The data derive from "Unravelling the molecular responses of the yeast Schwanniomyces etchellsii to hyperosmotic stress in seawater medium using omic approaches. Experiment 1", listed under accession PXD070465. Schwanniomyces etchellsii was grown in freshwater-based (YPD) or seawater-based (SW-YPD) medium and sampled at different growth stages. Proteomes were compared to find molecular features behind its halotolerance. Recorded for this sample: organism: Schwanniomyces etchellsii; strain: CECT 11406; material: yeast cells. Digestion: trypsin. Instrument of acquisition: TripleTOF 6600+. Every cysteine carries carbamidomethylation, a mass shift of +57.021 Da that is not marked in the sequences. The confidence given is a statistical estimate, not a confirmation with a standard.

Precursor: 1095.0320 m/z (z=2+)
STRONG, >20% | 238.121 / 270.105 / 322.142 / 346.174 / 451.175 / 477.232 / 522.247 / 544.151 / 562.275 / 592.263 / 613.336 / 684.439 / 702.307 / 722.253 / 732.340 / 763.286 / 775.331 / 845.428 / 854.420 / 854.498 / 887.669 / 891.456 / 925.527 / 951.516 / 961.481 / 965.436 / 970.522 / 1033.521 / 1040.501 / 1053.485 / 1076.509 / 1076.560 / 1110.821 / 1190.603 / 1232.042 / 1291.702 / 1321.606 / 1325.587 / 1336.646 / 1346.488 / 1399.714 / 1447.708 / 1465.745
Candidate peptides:
- SAYVTTTEFLDAVADSVANSK, 90%
Modified residues: none
Monoisotopic mass: 2188.0536 Da
Precursor error: -1.9 ppm
Bonds covered: 6 of 20
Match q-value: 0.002
Measured neutral mass: 2188.049 Da
Marked peaks:
mz,ion
1076.509,y11
1465.745,y14
322.142,b3
522.247,b5
961.481,y10
1336.646,y13
1447.708,y14-H2O